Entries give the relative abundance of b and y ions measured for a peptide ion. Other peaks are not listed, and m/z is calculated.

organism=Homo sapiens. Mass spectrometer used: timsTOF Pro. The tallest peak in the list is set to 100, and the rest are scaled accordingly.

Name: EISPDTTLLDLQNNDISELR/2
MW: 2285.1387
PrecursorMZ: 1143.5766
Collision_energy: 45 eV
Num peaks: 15
288.203 100 y2
504.278 50 y4
542.246 36 b5
732.389 48 y6
744.341 36 b7
846.432 89 y7
857.425 42 b8
960.474 47 y8
970.509 18 b9
1088.533 51 y9
1201.617 58 y10
1316.644 97 y11
1326.679 53 b12
1429.728 51 y12
1542.812 76 y13

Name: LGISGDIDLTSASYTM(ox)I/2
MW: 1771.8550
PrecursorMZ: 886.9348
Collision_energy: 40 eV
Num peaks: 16
279.137 44 y2
380.185 44 y3
428.250 6 b5
543.248 48 y4
543.277 100 b6
630.280 31 y5
656.361 32 b7
701.317 18 y6
771.388 39 b8
788.349 47 y7
884.472 21 b9
889.397 49 y8
1072.552 34 b11
1117.508 28 y10
1143.589 25 b12
1393.685 27 b14

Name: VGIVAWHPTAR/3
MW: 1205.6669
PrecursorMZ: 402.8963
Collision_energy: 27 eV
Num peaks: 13
270.181 15 b3
291.161 16 y5++
347.204 7 y3
382.216 5 b7++
384.201 11 y6++
419.720 5 y7++
444.257 100 y4
469.254 16 y8++
554.307 12 y10++
581.315 66 y5
767.395 37 y6
838.432 21 y7
937.500 8 y8

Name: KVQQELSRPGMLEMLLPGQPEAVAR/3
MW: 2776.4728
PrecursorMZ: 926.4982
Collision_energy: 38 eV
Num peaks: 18
356.229 24 b3
485.277 52 b8++
613.330 30 b5
642.357 36 y6
726.414 35 b6
748.898 39 b13++
813.446 30 b7
814.418 17 b14++
827.437 20 y8
924.490 34 y9
927.502 100 b16++
1004.540 31 b18++
1026.540 25 y19++
1037.574 18 y10
1068.569 22 b19++
1083.082 7 y20++
1147.603 25 y21++
1150.658 12 y11

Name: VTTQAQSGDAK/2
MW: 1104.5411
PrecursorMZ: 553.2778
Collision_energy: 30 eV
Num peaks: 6
501.267 49 b5
773.379 28 b8
804.385 80 y8
888.406 40 b9
905.432 100 y9
1006.480 46 y10

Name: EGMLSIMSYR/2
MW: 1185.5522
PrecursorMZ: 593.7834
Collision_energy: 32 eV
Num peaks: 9
338.182 75 y2
425.214 5 y3
518.228 51 b5
556.255 75 y4
669.339 71 y5
756.371 100 y6
869.455 73 y7
1000.495 27 y8
1057.517 12 y9

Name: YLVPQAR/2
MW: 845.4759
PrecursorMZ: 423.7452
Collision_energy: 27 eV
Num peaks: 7
246.156 100 y2
277.155 63 b2
471.267 62 y4
473.276 79 b4
570.336 72 y5
601.334 9 b5
683.420 53 y6